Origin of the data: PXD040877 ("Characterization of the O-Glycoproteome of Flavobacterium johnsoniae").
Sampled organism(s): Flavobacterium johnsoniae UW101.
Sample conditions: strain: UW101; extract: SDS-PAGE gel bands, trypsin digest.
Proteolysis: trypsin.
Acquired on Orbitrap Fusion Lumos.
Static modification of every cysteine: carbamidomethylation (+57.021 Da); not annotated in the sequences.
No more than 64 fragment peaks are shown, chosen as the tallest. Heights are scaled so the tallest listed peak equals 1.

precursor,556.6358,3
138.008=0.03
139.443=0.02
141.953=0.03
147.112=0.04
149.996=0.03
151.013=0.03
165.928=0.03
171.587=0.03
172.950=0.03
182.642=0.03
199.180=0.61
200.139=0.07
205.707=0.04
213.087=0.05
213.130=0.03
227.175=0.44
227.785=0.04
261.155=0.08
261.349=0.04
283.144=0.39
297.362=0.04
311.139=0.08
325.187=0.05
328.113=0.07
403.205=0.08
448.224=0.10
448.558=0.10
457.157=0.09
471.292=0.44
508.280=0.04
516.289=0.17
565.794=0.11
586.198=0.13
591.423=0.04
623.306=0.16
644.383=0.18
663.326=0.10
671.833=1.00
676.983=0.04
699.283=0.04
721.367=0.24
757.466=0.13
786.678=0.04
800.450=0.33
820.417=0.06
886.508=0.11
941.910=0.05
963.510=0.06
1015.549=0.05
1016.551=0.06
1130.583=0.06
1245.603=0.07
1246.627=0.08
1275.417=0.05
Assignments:
y3 +NNR	403.205
y4 +I	516.289
y5 +K	644.383
y6 +I	757.466
y7 +E	886.508
y8 +E	1015.549
y8 2+	508.280
y9 +D	1130.583
y9 2+	565.794
y10 +D	1245.603
y10 2+	623.306
y11 2+ +P	671.833
y11 3+	448.224
y12 2+ +V	721.367
b2 +LI	227.175
y11-NH3 2+	663.326
a2	199.180
int. PD	213.087
int. PDD	328.113
int. PDDE	457.157
int. PDDEE	586.198
int. PDDEEI	699.283
y11 3+ isotope	448.558
y8 isotope	1016.551
Possible sequences:
1) LIVPDDEEIKINNR, near certain
Mods: none; Monoisotopic mass: 1666.8890 Da; Share of listed intensity explained: 64%; Bond coverage: 10 of 13; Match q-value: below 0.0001; Source protein: Ribosomal RNA small subunit methyltransferase H (rsmH, A5FIX6); Location: 277-290